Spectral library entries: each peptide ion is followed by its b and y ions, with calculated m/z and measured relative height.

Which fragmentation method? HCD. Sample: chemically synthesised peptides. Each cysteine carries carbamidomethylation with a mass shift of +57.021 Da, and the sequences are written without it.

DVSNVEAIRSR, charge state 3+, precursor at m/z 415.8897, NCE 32
[175.119, 7] y1
[215.103, 6] b2
[262.151, 3] y2
[301.690, 8] y5(2+)
[366.212, 5] y6(2+)
[415.746, 11] y7(2+)
[418.252, 1] y3
[472.767, 10] y8(2+)
[516.283, 100] y9(2+)
[531.336, 2] y4
[602.373, 3] y5
[731.416, 5] y6
[830.484, 1] y7

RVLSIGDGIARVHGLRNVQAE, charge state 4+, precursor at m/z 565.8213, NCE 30
[148.060, 44] y1
[219.098, 22] y2
[369.261, 3] b3
[456.293, 35] b4
[458.937, 2] b13(3+)
[507.287, 3] y14(3+)
[561.804, 14] y10(2+)
[564.636, 4] y16(3+)
[569.377, 10] b5
[569.838, 2] b11(2+)
[605.687, 4] b17(3+)
[619.372, 5] b12(2+)
[626.398, 9] b6
[638.710, 15] b18(3+)
[675.373, 22] y12(2+)
[681.396, 100] b19(3+)
[687.902, 3] b13(2+)
[705.075, 48] b20(3+)
[731.916, 3] y13(2+)
[741.425, 11] b7
[760.426, 16] y14(2+)
[798.447, 10] b8
[817.940, 7] y15(2+)
[846.450, 19] y16(2+)
[886.474, 3] y8

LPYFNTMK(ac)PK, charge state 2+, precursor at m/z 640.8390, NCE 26
[147.113, 1] y1
[211.144, 12] b2
[244.166, 17] y2
[374.207, 6] b3
[414.271, 5] y3
[521.276, 3] b4
[535.771, 5] y8(2+)
[545.312, 4] y4
[584.297, 100] y9(2+)
[635.319, 2] b5
[646.359, 7] y5
[760.402, 17] y6
[907.471, 22] y7
[1037.512, 4] b8
[1070.534, 24] y8
[1167.587, 6] y9

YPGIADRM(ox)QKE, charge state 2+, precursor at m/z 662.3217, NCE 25
[532.264, 40] y9(2+)
[580.790, 100] y10(2+)
[588.795, 100] b10(2+)
[893.415, 20] y7

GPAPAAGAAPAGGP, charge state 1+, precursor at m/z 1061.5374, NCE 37
[116.071, 21] y1
[155.081, 18] b2
[173.092, 13] y2
[226.119, 76] b3
[230.114, 23] y3
[301.151, 18] y4
[323.171, 37] b4
[394.208, 43] b5
[398.203, 100] y5
[465.246, 32] b6
[469.241, 26] y6
[522.267, 23] b7
[593.304, 20] b8
[664.341, 12] b9
[836.426, 2] y11

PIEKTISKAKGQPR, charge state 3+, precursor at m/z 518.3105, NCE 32
[175.119, 10] y1
[211.144, 17] b2
[272.172, 3] y2
[328.696, 7] y6(2+)
[340.187, 7] b3
[392.743, 3] y7(2+)
[436.259, 7] y8(2+)
[449.274, 7] b8(2+)
[457.252, 27] y4
[484.792, 7] b9(2+)
[492.801, 3] y9(2+)
[543.325, 23] y10(2+)
[548.840, 7] b10(2+)
[585.347, 13] y5
[607.372, 27] y11(2+)
[656.384, 13] y6
[671.894, 100] y12(2+)
[728.436, 33] y13(2+)
[871.511, 7] y8

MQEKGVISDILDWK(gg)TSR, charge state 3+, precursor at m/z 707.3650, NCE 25
[175.119, 11] y1
[260.106, 11] b2
[262.151, 12] y2
[303.172, 2] y4(2+)
[363.199, 28] y3
[389.149, 3] b3
[393.713, 4] b7(2+)
[396.212, 20] y5(2+)
[437.229, 3] b8(2+)
[453.725, 20] y6(2+)
[494.742, 58] b9(2+)
[510.267, 27] y7(2+)
[551.284, 32] b10(2+)
[566.809, 12] y8(2+)
[605.337, 33] y4
[607.826, 9] b11(2+)
[624.323, 4] y9(2+)
[665.340, 20] b12(2+)
[667.839, 8] y10(2+)
[673.334, 15] b6
[786.418, 14] b7
[791.416, 48] y5
[802.426, 6] y13(2+)
[866.473, 11] y14(2+)
[879.448, 12] b14(2+)
[906.443, 100] y6
[929.972, 5] b15(2+)
[930.994, 18] y15(2+)
[973.488, 6] b16(2+)
[988.477, 60] b9
[1019.527, 48] y7
[1101.561, 38] b10
[1214.645, 8] b11
[1247.638, 7] y9
[1329.672, 14] b12

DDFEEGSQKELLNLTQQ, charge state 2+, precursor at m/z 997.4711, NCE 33
[147.076, 100] y1
[231.061, 37] b2
[275.135, 77] y2
[376.183, 73] y3
[378.130, 50] b3
[489.267, 15] y4
[507.172, 42] b4
[583.236, 15] b10(2+)
[603.310, 10] y5
[636.215, 23] b5
[639.778, 7] b11(2+)
[693.236, 12] b6
[716.394, 5] y6
[753.341, 5] b13(2+)
[780.268, 18] b7
[809.883, 12] b14(2+)
[908.327, 12] b8
[1036.422, 7] b9
[1086.615, 7] y9
[1165.464, 62] b10
[1278.548, 45] b11
[1358.727, 7] y12
[1391.633, 13] b12
[1505.675, 5] b13